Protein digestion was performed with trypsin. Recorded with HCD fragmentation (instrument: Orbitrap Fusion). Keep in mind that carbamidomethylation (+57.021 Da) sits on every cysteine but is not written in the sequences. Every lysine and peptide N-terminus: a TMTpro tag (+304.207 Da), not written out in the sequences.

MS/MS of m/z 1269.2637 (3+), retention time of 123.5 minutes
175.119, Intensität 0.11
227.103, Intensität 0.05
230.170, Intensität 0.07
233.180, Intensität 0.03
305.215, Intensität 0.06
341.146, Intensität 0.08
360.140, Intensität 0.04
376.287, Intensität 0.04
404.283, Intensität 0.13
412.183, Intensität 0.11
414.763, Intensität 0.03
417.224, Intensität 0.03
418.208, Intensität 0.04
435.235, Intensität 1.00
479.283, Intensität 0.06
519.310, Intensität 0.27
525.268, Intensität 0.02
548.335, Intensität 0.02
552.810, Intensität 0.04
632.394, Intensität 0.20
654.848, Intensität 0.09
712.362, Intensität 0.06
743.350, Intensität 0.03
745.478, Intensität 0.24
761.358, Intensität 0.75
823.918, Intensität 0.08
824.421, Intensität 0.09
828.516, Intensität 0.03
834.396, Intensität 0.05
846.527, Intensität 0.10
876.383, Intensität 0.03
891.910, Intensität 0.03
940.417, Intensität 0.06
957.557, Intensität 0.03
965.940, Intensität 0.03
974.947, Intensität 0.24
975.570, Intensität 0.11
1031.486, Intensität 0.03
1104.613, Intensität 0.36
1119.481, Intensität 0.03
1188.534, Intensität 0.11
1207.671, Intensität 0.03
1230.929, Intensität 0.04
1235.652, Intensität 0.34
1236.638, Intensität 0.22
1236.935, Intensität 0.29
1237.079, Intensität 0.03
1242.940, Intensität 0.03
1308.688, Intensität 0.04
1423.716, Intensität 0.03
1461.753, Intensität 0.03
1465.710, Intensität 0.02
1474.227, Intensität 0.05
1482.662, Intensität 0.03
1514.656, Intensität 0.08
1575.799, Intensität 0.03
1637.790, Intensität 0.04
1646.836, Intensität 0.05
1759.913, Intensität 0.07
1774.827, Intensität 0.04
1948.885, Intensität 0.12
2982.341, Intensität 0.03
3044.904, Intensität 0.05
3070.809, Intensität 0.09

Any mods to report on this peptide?
Yes, the peptide carries phosphorylation on S15.

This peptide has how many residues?
It has 27 residues.

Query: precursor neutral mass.
Subtract 1.00728 from the m/z and multiply the result by 3: 3804.769 Da.

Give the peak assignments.
175.119 -> y1 +R | 435.235 -> y3 +PY | 761.358 -> y6 +PND | 876.383 -> y7 +D | 1308.688 -> y8 +K | 654.848 -> y8²⁺ | 1423.716 -> y9 +D | 712.362 -> y9²⁺ | 834.396 -> y11²⁺ +ED | 891.910 -> y12²⁺ +D | 404.283 -> b1 +V | 519.310 -> b2 +D | 632.394 -> b3 +I | 745.478 -> b4 +I | 846.527 -> b5 +T | 975.570 -> b6 +E | 1104.613 -> b7 +E | 1235.652 -> b8 +M | 1461.753 -> b10 +PE | 1575.799 -> b11 +N | 1646.836 -> b12 +A | 1759.913 -> b13 +L | 1465.710 -> b20²⁺ | 417.224 -> y3-H2O | 418.208 -> y3-NH3 | 743.350 -> y6-H2O | 1948.885 -> y14-H3PO4 | 974.947 -> y14-H3PO4²⁺ | 1031.486 -> y15-H3PO4²⁺ | 1237.079 -> y19-H3PO4²⁺ | 828.516 -> b5-H2O | 957.557 -> b6-H2O | 1474.227 -> b21-H3PO4²⁺ | 376.287 -> a1 | 227.103 -> internal-PE | 341.146 -> internal-PEN | 360.140 -> internal-TEE | 412.183 -> internal-PENA | 525.268 -> internal-PENAL | 548.335 -> internal-DK | 305.215 -> intact tag

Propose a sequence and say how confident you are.
VDIITEEMPENALPS[Phospho]DEDDKDPNDPYR - 0.99

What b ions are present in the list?
b1, b2, b3, b4, b5, b6, b7, b8, b10, b11, b12, b13 and b20.